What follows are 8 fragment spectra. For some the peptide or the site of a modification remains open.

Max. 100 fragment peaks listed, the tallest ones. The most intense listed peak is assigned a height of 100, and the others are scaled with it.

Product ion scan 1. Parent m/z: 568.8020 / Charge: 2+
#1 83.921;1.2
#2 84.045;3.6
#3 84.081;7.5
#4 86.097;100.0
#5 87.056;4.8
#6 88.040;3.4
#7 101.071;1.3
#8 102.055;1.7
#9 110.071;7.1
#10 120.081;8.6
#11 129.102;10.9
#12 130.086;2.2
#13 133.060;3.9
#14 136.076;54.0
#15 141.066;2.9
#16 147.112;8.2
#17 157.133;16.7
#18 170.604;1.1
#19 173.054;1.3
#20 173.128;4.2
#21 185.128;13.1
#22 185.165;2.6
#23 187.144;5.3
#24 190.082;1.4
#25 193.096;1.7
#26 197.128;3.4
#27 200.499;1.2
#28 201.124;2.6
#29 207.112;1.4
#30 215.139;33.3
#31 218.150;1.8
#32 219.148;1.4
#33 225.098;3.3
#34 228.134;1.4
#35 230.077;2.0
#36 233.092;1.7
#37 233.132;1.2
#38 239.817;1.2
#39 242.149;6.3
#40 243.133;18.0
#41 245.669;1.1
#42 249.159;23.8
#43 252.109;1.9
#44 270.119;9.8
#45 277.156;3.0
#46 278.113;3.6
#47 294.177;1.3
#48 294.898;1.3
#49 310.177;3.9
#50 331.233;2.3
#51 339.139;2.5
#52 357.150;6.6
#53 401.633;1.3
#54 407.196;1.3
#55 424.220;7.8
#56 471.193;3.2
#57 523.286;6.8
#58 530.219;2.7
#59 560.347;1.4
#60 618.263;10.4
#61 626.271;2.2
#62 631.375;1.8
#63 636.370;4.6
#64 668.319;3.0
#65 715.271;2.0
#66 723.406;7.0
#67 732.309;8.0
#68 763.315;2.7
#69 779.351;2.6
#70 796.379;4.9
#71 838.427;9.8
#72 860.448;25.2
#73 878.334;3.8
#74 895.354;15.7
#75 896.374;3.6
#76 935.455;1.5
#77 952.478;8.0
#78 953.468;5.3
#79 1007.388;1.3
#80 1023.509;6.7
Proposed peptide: IANN(deam)SLVNYK [95%]
Molecular formula: C50H81N13O17
Theoretical neutral mass: 1135.5873 Da
Share of listed intensity explained: 51%
Peak identities: [(147.112, "y1"), (310.177, "y2"), (424.220, "y3"), (523.286, "y4"), (636.370, "y5"), (723.406, "y6"), (838.427, "y7"), (952.478, "y8"), (1023.509, "y9"), (185.128, "b2"), (129.102, "y1-H2O"), (130.086, "y1-NH3"), (407.196, "y3-NH3"), (935.455, "y8-NH3"), (157.133, "a2"), (173.128, "internal SL-CO"), (201.124, "internal SL"), (230.077, "internal NN(deam)"), (278.113, "internal NY"), (84.081, "Imm-K-NH3"), (86.097, "Imm-L/I"), (87.056, "Imm-N"), (136.076, "Imm-Y")]

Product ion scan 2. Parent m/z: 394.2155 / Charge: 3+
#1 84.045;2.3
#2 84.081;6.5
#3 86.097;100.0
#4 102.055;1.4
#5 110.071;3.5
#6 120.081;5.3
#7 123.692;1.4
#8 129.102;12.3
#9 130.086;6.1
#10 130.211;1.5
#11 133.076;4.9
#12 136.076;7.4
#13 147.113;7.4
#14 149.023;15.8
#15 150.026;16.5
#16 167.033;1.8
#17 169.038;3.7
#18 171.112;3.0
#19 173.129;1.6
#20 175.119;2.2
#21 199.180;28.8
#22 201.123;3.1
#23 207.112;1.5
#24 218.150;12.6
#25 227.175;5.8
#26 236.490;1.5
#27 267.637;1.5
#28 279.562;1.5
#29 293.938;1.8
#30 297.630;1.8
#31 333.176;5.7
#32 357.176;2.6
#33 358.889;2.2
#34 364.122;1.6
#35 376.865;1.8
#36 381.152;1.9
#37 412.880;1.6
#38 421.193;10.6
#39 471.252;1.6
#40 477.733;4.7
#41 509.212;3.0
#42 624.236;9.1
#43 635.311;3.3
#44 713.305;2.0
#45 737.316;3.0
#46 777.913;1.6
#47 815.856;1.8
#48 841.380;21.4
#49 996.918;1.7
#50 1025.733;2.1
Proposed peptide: ILLGADQHN(deam)AK [98%]
Molecular formula: C51H85N15O17
Theoretical neutral mass: 1179.6248 Da
Share of listed intensity explained: 69%
Peak identities: [(147.113, "y1"), (218.150, "y2"), (333.176, "y3"), (841.380, "y8"), (421.193, "y8++"), (477.733, "y9++"), (227.175, "b2"), (129.102, "y1-H2O"), (130.086, "y1-NH3"), (201.123, "y2-NH3"), (199.180, "a2"), (171.112, "internal LG"), (357.176, "internal LGAD"), (381.152, "internal DQH"), (84.045, "Imm-Q-NH3"), (84.081, "Imm-K-NH3"), (86.097, "Imm-L/I"), (110.071, "Imm-H")]

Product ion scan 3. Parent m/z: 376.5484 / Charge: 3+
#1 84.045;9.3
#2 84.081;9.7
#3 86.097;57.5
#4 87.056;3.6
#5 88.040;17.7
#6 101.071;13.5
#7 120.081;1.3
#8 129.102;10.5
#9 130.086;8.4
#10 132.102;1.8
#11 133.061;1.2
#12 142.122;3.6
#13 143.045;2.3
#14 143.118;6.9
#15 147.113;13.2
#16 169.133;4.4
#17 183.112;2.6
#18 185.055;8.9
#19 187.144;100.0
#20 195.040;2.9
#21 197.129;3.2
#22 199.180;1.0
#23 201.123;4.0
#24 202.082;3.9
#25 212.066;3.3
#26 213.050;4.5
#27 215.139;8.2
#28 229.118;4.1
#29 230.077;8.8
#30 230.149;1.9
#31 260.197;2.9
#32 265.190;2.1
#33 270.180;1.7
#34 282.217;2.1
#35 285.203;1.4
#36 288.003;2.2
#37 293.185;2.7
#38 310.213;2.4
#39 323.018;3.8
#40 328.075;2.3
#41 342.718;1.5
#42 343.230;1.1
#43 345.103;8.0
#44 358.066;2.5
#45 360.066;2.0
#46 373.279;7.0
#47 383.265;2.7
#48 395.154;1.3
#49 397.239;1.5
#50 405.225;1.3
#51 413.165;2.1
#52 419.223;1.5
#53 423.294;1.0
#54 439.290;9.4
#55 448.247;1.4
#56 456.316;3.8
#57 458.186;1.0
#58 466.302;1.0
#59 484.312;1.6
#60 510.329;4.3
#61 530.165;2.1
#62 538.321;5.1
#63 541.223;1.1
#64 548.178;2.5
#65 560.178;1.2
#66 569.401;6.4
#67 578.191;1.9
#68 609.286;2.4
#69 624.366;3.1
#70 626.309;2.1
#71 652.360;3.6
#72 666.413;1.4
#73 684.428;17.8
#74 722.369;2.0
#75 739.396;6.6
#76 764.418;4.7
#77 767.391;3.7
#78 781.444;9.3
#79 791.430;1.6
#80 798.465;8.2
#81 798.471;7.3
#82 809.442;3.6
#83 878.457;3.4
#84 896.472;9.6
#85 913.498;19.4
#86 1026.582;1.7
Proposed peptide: unidentified

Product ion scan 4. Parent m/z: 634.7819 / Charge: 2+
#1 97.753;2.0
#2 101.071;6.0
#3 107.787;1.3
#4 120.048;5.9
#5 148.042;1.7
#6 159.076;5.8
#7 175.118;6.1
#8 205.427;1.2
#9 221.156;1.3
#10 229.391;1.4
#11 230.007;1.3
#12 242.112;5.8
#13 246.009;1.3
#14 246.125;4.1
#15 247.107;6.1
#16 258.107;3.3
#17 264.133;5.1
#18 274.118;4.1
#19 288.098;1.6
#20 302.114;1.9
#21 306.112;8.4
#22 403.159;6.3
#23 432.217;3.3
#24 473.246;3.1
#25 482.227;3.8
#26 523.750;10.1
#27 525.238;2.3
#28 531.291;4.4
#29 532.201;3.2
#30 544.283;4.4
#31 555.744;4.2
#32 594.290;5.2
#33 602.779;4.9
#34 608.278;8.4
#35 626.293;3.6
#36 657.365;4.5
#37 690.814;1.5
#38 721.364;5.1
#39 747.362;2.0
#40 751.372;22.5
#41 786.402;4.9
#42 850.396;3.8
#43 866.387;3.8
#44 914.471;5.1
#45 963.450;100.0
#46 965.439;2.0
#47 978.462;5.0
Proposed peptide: SAM(ox)PDGYVQER [75%]; another sequence or form [25%]
Peak identities: [(175.118, "y1"), (432.217, "y3"), (531.291, "y4"), (751.372, "y6"), (866.387, "y7"), (963.450, "y8"), (482.227, "y8++"), (555.744, "y9++"), (159.076, "b2"), (306.112, "b3"), (403.159, "b4"), (523.750, "y9-CH4SO++"), (242.112, "b3-CH4SO"), (288.098, "b3-H2O"), (602.779, "precursor-CH4SO++"), (258.107, "internal QE"), (101.071, "Imm-Q")]

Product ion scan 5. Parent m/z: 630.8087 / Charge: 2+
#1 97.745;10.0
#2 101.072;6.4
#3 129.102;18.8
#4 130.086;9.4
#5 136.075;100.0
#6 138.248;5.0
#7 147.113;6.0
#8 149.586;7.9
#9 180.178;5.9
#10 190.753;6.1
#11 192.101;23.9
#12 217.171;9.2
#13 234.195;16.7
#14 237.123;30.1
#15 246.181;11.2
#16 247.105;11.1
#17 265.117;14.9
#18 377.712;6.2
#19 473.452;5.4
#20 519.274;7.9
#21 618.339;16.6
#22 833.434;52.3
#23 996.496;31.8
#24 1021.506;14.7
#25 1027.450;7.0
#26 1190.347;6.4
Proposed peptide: YTYSQVTGDVK [99%]
Molecular formula: C56H85N13O20
Theoretical neutral mass: 1259.6034 Da
Share of listed intensity explained: 72%
Termini: one end was not made by the enzyme
Peak identities: [(147.113, "y1"), (246.181, "y2"), (519.274, "y5"), (618.339, "y6"), (833.434, "y8"), (996.496, "y9"), (265.117, "b2"), (129.102, "y1-H2O"), (130.086, "y1-NH3"), (247.105, "b2-H2O"), (237.123, "a2"), (101.072, "Imm-Q"), (136.075, "Imm-Y")]

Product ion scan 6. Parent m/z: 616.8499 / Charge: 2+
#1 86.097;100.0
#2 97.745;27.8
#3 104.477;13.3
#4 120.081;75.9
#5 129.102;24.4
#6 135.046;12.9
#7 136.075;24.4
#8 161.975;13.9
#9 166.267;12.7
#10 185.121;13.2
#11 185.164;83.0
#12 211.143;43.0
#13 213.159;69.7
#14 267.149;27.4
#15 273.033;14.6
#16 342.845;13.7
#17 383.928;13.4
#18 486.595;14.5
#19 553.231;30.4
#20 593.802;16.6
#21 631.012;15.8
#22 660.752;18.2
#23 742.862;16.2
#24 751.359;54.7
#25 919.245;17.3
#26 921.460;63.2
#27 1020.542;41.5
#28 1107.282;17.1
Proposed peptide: LVVGIVVDQM(diox)K [40%]; another sequence or form [60%]
Peak identities: [(553.231, "y4"), (751.359, "y6"), (921.460, "y8"), (1020.542, "y9"), (213.159, "b2"), (129.102, "y1-H2O"), (185.164, "a2"), (86.097, "Imm-L/I")]

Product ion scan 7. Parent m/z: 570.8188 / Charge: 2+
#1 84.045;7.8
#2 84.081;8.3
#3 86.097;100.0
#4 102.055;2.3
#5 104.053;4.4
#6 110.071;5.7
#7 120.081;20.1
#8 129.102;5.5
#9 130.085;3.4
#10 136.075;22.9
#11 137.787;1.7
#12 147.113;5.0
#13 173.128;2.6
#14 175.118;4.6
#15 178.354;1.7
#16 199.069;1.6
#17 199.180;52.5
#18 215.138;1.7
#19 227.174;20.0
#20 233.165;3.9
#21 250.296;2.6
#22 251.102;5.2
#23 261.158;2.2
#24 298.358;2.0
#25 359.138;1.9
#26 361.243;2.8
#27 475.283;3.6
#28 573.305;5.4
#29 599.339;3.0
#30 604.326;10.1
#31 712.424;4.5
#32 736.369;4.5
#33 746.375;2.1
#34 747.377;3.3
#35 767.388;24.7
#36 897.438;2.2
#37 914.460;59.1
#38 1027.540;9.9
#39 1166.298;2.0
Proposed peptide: ILFYENTLK [99%]
Molecular formula: C55H85N11O15
Theoretical neutral mass: 1139.6227 Da
Share of listed intensity explained: 86%
Termini: one end was not made by the enzyme
Peak identities: [(147.113, "y1"), (361.243, "y3"), (475.283, "y4"), (604.326, "y5"), (767.388, "y6"), (914.460, "y7"), (1027.540, "y8"), (227.174, "b2"), (129.102, "y1-H2O"), (130.085, "y1-NH3"), (897.438, "y7-NH3"), (199.180, "a2"), (215.138, "internal TL"), (233.165, "internal LF-CO"), (261.158, "internal LF"), (84.045, "Imm-E-H2O"), (84.081, "Imm-K-NH3"), (86.097, "Imm-L/I"), (102.055, "Imm-E"), (120.081, "Imm-F"), (136.075, "Imm-Y")]

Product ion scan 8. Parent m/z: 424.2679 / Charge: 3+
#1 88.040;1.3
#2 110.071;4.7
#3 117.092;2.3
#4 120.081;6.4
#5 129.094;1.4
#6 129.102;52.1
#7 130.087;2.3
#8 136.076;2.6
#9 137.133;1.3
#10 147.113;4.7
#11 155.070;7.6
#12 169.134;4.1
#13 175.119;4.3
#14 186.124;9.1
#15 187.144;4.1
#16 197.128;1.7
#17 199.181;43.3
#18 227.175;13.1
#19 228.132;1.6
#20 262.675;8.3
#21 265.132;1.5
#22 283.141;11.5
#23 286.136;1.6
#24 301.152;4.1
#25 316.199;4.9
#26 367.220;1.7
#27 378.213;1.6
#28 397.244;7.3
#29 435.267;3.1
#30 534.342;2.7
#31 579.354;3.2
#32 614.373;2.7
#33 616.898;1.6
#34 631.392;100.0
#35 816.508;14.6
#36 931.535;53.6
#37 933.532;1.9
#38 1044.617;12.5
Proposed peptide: ILLN(deam)GKPVFLR [99%]
Molecular formula: C61H103N15O14
Theoretical neutral mass: 1269.7809 Da
Share of listed intensity explained: 69%
Peak identities: [(175.119, "y1"), (435.267, "y3"), (534.342, "y4"), (631.392, "y5"), (316.199, "y5++"), (816.508, "y7"), (931.535, "y8"), (1044.617, "y9"), (579.354, "y10++"), (227.175, "b2"), (199.181, "a2"), (169.134, "internal PV-CO"), (186.124, "internal GK"), (197.128, "internal PV"), (301.152, "internal N(deam)GK"), (120.081, "Imm-F")]

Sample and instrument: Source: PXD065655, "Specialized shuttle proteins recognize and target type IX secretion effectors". Biological source: Flavobacterium johnsoniae. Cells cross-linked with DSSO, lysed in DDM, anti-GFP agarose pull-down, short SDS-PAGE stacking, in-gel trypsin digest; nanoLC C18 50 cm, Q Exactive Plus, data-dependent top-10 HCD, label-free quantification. Proteolysis was carried out with trypsin. Measurements were performed with Q Exactive Plus as the instrument. Note that fragments of known charge are reported as if singly charged.